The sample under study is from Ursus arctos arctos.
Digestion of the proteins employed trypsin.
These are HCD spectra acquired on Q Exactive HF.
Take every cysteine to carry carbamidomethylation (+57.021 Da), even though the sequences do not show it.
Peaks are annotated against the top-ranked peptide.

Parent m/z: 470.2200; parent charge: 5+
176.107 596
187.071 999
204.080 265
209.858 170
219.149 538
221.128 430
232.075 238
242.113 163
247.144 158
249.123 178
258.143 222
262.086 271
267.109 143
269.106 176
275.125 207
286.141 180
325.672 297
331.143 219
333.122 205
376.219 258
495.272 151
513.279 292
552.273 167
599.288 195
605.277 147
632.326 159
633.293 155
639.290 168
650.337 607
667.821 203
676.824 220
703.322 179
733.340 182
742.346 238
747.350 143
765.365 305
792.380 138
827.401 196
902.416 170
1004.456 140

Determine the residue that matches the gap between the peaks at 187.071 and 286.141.
With a residue mass of 99.068, valine (V) matches the gap of 99.070.

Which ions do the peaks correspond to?
187.07 is b2 | 204.08 is int(CA-28) | 219.15 is int(VF-28) | 221.13 is int(FT-28) | 232.08 is int(CA) | 247.14 is int(VF) | 249.12 is int(FT) | 258.14 is a3 | 262.09 is int(TC) | 267.11 is int(HE) | 269.11 is int(MH) | 275.13 is int(HH) | 286.14 is b3 | 325.67 is y5^2+ | 331.14 is int(CAV) | 333.12 is int(TCA) | 376.22 is y3 | 495.27 is y4-18 | 513.28 is y4 | 599.29 is y10-18^2+ | 605.28 is y15^3+ | 632.33 is y5-18 | 650.34 is y5 | 667.82 is y11-18^2+ | 676.82 is y11^2+ | 733.34 is y12-18^2+ | 742.35 is y12^2+ | 747.35 is y6-18 | 765.37 is y6 | 827.40 is y14^2+ | 902.42 is y7

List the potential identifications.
{"GEVFTCAVMHEALHN[+0.9840]HHTQK": "very high"}

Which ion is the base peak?
The peak at m/z 187.071 is the ion b2, which here means the first 2 residues (GE), charge 1+.

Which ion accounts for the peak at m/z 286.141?
m/z: 286.141 | Ion: b3 | Description: the first 3 residues (GEV), charge 1+